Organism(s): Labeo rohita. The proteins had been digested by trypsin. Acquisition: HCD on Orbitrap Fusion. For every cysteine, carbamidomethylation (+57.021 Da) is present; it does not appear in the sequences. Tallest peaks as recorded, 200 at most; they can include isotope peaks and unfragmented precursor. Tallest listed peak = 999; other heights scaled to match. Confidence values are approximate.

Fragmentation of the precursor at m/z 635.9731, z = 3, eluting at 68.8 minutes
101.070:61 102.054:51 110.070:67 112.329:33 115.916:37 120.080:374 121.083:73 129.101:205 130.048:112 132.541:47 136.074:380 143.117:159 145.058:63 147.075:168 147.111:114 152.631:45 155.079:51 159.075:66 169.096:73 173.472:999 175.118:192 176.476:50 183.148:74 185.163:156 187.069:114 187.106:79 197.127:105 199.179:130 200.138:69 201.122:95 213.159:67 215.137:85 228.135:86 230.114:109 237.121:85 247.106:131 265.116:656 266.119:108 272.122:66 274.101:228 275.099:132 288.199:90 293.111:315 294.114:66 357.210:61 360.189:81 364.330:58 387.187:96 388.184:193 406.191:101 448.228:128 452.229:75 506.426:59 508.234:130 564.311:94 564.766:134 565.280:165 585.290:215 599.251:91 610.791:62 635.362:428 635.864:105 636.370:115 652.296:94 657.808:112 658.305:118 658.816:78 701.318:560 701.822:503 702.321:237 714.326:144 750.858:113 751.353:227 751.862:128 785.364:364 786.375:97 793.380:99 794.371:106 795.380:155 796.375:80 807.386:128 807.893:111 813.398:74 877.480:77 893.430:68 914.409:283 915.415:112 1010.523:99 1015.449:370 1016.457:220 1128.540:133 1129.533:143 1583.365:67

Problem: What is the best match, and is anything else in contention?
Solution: {"EYLVSGELTEAEHCLR": "99%"}

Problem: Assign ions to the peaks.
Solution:
* 102.05 = a1
* 110.07 = immonium H
* 136.07 = immonium Y
* 145.06 = internal SG
* 159.08 = internal GE-28
* 169.10 = internal VS-18
* 175.12 = y1
* 185.16 = internal LV-28
* 187.07 = internal GE
* 187.11 = internal VS
* 197.13 = internal LT-18
* 213.16 = internal LV
* 215.14 = internal LT
* 265.12 = a2
* 266.12 = a2 isotope
* 274.10 = internal SGE
* 275.10 = b2-18
* 288.20 = y2
* 293.11 = b2
* 294.11 = b2 isotope
* 357.21 = internal LVSG
* 388.18 = b3-18
* 406.19 = b3
* 448.23 = y3
* 508.23 = y8^2
* 564.77 = y9^2
* 585.29 = y4
* 657.81 = y11^2
* 658.31 = y11^2 isotope
* 701.32 = y12^2
* 701.82 = y12^2 isotope
* 702.32 = y12^2 2nd isotope
* 714.33 = y5
* 750.86 = y13^2
* 785.36 = y6
* 807.39 = y14^2
* 807.89 = y14^2 isotope
* 914.41 = y7
* 915.42 = y7 isotope
* 1015.45 = y8
* 1016.46 = y8 isotope
* 1128.54 = y9

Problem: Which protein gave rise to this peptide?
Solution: Programmed cell death protein 4 (ROHU_014108, A0A498NVT8), residues 351 to 366 (shared; other genes: 1).

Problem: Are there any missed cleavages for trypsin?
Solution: No, none.

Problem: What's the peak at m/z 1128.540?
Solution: The signal at m/z 1128.540 corresponds to y9, namely the last 9 residues (LTEAEHCLR), charge 1+.